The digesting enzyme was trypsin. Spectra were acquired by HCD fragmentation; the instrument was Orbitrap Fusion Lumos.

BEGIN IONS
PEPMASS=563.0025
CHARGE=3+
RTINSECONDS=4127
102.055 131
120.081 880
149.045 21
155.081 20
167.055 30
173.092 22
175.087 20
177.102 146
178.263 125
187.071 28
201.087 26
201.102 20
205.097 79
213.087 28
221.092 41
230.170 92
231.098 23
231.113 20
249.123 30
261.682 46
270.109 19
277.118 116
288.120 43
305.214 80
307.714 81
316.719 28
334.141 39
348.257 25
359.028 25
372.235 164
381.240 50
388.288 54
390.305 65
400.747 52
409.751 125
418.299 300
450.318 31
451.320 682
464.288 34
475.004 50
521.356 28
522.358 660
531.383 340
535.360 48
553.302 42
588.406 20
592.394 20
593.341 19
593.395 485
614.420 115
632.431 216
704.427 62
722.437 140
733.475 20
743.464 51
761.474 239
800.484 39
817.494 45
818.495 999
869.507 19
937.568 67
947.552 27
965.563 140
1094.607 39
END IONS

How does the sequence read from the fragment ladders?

At charge 3+, a precursor m/z of 563.0025 gives a neutral mass of 1685.986 Da.

y ions, from the C-terminus, starting at water plus a proton (19.018):
y1 451.320: +432.302 = K(+304.21)
y2 522.358: +71.038 = A
y3 593.395: +71.037 = A
y4 722.437: +129.042 = E
y5 869.507: +147.070 = F
Last y ion to whole peptide (MH+): 817.49 = a gap that this step does not resolve

b ladder, read from the N-terminal end, beginning with a proton (1.007):
b1 418.299: +417.292 = L/I with the terminal +304.21
b2 531.383: +113.084 = L/I
b3 632.431: +101.048 = T
b4 761.474: +129.043 = E
b5 818.495: +57.021 = G
b6 965.563: +147.068 = F
b7 1094.607: +129.044 = E
Step from the final b ion to the whole peptide (MH+ - H2O): 574.38 = a gap that this step does not resolve

Peptide matched to the spectrum: (+304.21)-IITEGFEAAK(+304.21), computed mass 1685.985 Da. These steps cannot tell L from I.

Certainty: 0.99
Fragment annotation: 102.055 [E immonium]; 120.081 [F immonium]; 173.092 [internal-EA-CO]; 177.102 [internal-GF-CO]; 187.071 [internal-EG]; 201.087 [internal-EA]; 205.097 [internal-GF]; 213.087 [internal-TE-H2O]; 231.098 [internal-TE]; 249.123 [internal-FE-CO]; 261.682 [y2++]; 270.109 [internal-TEG-H2O]; 277.118 [internal-FE]; 288.120 [internal-TEG]; 305.214 [cleaved tag]; 334.141 [internal-EGF]; 390.305 [a1]; 418.299 [b1]; 451.320 [y1]; 522.358 [y2]; 531.383 [b2]; 593.395 [y3]; 614.420 [b3-H2O]; 632.431 [b3]; 704.427 [y4-H2O]; 722.437 [y4]; 733.475 [a4]; 743.464 [b4-H2O]; 761.474 [b4]; 800.484 [b5-H2O]; 818.495 [b5]; 869.507 [y5]; 937.568 [a6]; 947.552 [b6-H2O]; 965.563 [b6]; 1094.607 [b7]